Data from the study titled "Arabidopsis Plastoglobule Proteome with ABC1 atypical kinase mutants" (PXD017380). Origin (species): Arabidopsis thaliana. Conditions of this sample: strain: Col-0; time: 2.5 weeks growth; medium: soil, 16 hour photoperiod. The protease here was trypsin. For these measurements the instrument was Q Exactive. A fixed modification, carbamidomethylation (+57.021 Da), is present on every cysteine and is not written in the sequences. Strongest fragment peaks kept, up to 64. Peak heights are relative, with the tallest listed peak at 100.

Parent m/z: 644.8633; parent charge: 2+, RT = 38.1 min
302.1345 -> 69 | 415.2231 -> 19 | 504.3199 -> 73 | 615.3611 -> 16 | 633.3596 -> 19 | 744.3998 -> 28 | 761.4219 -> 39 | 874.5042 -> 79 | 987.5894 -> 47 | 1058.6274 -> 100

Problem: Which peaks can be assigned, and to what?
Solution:
y4 504.3199
y5 633.3596
y6 761.4219
y7 874.5042
y8 987.5894
y9 1058.6274
b3 302.1345
b4 415.2231
y6-NH3 744.3998

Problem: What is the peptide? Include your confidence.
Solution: TEALLQEPFLK, probability 99%

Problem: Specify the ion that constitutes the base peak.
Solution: At m/z 1058.6274 the ion is y9, which denotes the last 9 residues (ALLQEPFLK), charge 1+.